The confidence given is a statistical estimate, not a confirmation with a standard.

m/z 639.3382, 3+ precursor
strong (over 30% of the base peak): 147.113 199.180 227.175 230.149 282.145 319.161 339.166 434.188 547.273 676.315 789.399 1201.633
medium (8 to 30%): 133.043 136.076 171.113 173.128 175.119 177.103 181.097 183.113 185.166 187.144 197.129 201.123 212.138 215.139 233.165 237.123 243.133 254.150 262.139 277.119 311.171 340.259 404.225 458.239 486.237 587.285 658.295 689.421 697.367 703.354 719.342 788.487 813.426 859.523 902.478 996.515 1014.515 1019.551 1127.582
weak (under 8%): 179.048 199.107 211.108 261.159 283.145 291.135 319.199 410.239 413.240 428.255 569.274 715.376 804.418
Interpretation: [Gln->pyro-Glu]-QVAGFTKPTTIIELDGDK, very strong
Chemical formula: C86H138N20O29 | Calculated mass: 1914.9939 Da | Precursor error: -0.6 ppm | Share of listed intensity explained: 73% | Bonds covered: 14 of 17 | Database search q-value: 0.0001 | Residues whose order the peaks leave open: Q1-V2, P8-T10
Peak assignments: 147.113 = y1+, 171.113 = internal VA, 181.097 = internal PT-H2O, 183.113 = a2+, 187.144 = internal TI-CO, 197.129 = internal TI-H2O, 199.107 = internal PT, 199.180 = internal II-CO, 211.108 = b2+, 212.138 = internal TK-H2O, 215.139 = internal TI, 227.175 = internal II, 230.149 = internal TK, 243.133 = internal IE, 254.150 = a3+, 262.139 = y2+, 282.145 = b3+, 311.171 = a4+, 319.161 = y3+, 339.166 = b4+, 413.240 = internal PTTI, 434.188 = y4+, 458.239 = a5+, 486.237 = b5+, 547.273 = y5+, 569.274 = b6-H2O+, 587.285 = b6+, 676.315 = y6+, 697.367 = b7-H2O+, 715.376 = b7+, 789.399 = y7+, 902.478 = y8+, 996.515 = b10-H2O+, 1201.633 = y11+

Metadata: The sample is from Taeniopygia guttata. Recorded for this sample: run type: fraction series; extract: RIPA buffer protein extract, SDS-PAGE in-gel tryptic digest. The peptides come from proteins digested with trypsin. Acquired on Q Exactive with HCD.